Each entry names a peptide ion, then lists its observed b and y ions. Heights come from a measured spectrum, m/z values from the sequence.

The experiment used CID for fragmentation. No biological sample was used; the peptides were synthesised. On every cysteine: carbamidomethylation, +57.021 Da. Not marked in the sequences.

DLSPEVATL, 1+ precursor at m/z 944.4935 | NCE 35
316.150; 1% b(3)
413.203; 3% b(4)
542.246; 8% b(5)
629.350; 74% y(6)
641.314; 54% b(6)
712.351; 94% b(7)
716.383; 28% y(7)
813.399; 100% b(8)
829.467; 4% y(8)

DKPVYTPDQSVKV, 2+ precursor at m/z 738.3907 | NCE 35
244.129; 4% b(2)
246.181; 7% y(2)
341.182; 2% b(3)
432.282; 2% y(4)
440.250; 4% b(4)
560.340; 17% y(5)
603.314; 14% b(5)
616.830; 75% y(11)++
675.367; 2% y(6)
679.851; 6% b(12)++
680.877; 50% y(12)++
704.361; 14% b(6)
772.420; 36% y(7)
801.414; 2% b(7)
873.468; 39% y(8)
916.441; 20% b(8)
1036.531; 47% y(9)
1044.500; 3% b(9)
1131.532; 3% b(10)
1135.599; 8% y(10)
1230.600; 29% b(11)
1232.652; 100% y(11)

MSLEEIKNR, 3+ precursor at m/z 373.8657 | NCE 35
219.080; 3% b(2)
265.674; 8% y(4)++
394.717; 3% y(6)++
451.259; 18% y(7)++
494.775; 100% y(8)++

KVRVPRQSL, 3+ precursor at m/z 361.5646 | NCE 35
132.102; 4% y(1)
219.134; 4% y(2)
300.677; 2% y(5)++
350.211; 21% y(6)++
428.262; 13% y(7)++
476.296; 10% b(8)++
477.796; 100% y(8)++
483.340; 3% b(4)
503.294; 1% y(4)
600.346; 2% y(5)

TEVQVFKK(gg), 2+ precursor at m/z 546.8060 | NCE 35
231.098; 59% b(2)
261.156; 28% y(1)
318.197; 5% y(4)++
330.166; 34% b(3)
382.227; 9% y(5)++
389.251; 32% y(2)
416.732; 18% b(7)++
431.761; 68% y(6)++
458.225; 35% b(4)
536.319; 100% y(3)
557.293; 21% b(5)
635.388; 68% y(4)
704.361; 21% b(6)
763.446; 62% y(5)
832.456; 21% b(7)
862.515; 62% y(6)

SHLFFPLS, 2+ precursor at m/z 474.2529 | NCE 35
219.134; 1% y(2)
316.187; 20% y(3)
338.182; 1% b(3)
365.190; 50% b(6)++
421.732; 100% b(7)++
430.737; 2% y(7)++
463.255; 5% y(4)
485.251; 4% b(4)
632.319; 26% b(5)
729.372; 4% b(6)
842.456; 23% b(7)

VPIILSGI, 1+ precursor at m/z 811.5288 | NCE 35
276.155; 7% y(3)
310.213; 11% b(3)
389.239; 4% y(4)
423.297; 67% b(4)
502.324; 30% y(5)
536.381; 100% b(5)
615.408; 3% y(6)
623.413; 44% b(6)
680.434; 52% b(7)
712.460; 14% y(7)

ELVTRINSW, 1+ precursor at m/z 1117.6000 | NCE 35
342.202; 2% b(3)
406.172; 1% y(3)
443.250; 2% b(4)
519.256; 1% y(4)
599.351; 31% b(5)
675.357; 9% y(5)
712.435; 7% b(6)
776.405; 10% y(6)
826.478; 17% b(7)
875.473; 10% y(7)
913.510; 61% b(8)
988.557; 100% y(8)

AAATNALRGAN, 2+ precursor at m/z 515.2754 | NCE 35
204.098; 2% y(2)
214.119; 5% b(3)
261.119; 19% y(3)
315.166; 9% b(4)
358.196; 4% y(7)++
385.219; 3% b(8)++
408.720; 7% y(8)++
413.730; 14% b(9)++
417.220; 31% y(4)
429.209; 7% b(5)
444.238; 26% y(9)++
449.249; 60% b(10)++
479.757; 4% y(10)++
500.246; 14% b(6)
530.305; 40% y(5)
601.342; 23% y(6)
613.330; 12% b(7)
715.385; 28% y(7)
769.432; 69% b(8)
816.432; 17% y(8)
826.453; 9% b(9)
887.469; 10% y(9)
897.490; 100% b(10)

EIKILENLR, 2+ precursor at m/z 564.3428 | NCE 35
175.119; 24% y(1)
243.134; 89% b(2)
288.203; 6% y(2)
322.690; 2% y(5)++
363.723; 1% b(6)++
371.229; 1% b(3)
443.279; 100% y(7)++
477.287; 2% b(8)++
484.313; 3% b(4)
499.821; 17% y(8)++
531.289; 53% y(4)
644.373; 45% y(5)
726.440; 1% b(6)
757.457; 1% y(6)
885.552; 64% y(7)
953.567; 27% b(8)
998.636; 4% y(8)

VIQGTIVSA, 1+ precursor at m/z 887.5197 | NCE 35
341.218; 2% b(3)
398.240; 1% b(4)
490.287; 1% y(5)
499.287; 11% b(5)
547.309; 3% y(6)
612.372; 63% b(6)
675.367; 26% y(7)
711.440; 100% b(7)
788.451; 2% y(8)
798.472; 65% b(8)

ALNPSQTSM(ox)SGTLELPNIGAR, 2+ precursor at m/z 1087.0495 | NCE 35
416.262; 2% y(4)
530.305; 2% y(5)
611.315; 2% b(6)
627.357; 100% y(6)
712.362; 4% b(7)
740.441; 47% y(7)
781.896; 2% y(15)++
799.394; 2% b(8)
845.925; 1% y(16)++
869.484; 22% y(8)
889.441; 1% y(17)++
937.967; 64% y(18)++
946.430; 5% b(9)
982.568; 10% y(9)
994.989; 19% y(19)++
1033.462; 6% b(10)
1051.531; 2% y(20)++
1140.637; 8% y(11)
1191.531; 4% b(12)
1227.669; 11% y(12)
1304.615; 8% b(13)
1374.705; 7% y(13)
1433.658; 16% b(14)
1461.737; 8% y(14)
1546.742; 34% b(15)
1562.784; 10% y(15)
1643.795; 1% b(16)
1690.843; 1% y(16)
1870.922; 6% b(18)
1874.928; 1% y(18)
1998.980; 1% b(20)